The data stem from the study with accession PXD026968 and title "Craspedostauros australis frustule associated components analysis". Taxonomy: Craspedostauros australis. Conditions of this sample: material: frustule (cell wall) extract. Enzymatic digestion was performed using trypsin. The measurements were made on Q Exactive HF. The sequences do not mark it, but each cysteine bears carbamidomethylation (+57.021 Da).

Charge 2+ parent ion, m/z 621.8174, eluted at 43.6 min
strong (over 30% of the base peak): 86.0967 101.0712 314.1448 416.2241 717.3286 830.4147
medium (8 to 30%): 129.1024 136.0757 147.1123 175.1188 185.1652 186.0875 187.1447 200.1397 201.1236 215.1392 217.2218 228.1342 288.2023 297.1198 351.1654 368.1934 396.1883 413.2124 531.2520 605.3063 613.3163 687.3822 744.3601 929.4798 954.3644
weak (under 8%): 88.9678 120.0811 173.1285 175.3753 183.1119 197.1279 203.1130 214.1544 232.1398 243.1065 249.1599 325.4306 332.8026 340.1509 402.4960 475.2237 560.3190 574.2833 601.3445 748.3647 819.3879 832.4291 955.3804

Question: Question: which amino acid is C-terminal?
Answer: It is arginine (R).

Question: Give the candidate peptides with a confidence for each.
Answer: ANQVIWDPSGR
Conf.: 99%

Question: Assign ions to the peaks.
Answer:
| m/z | ion |
|---|---|
| 175.1188 | y(1) |
| 232.1398 | y(2) |
| 416.2241 | y(4) |
| 531.2520 | y(5) |
| 717.3286 | y(6) |
| 830.4147 | y(7) |
| 929.4798 | y(8) |
| 186.0875 | b(2) |
| 314.1448 | b(3) |
| 413.2124 | b(4) |
| 297.1198 | b(3)-NH3 |
| 396.1883 | b(4)-NH3 |
| 200.1397 | int. QV-CO |
| 228.1342 | int. QV |
| 243.1065 | int. NQ |
| 86.0967 | imm. L/I |
| 101.0712 | imm. Q |

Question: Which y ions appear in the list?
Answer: y1, y2, y4, y5, y6, y7 and y8.

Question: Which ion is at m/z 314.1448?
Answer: m/z 314.1448 is due to b(3), that is, the first 3 residues (ANQ), charge 1+.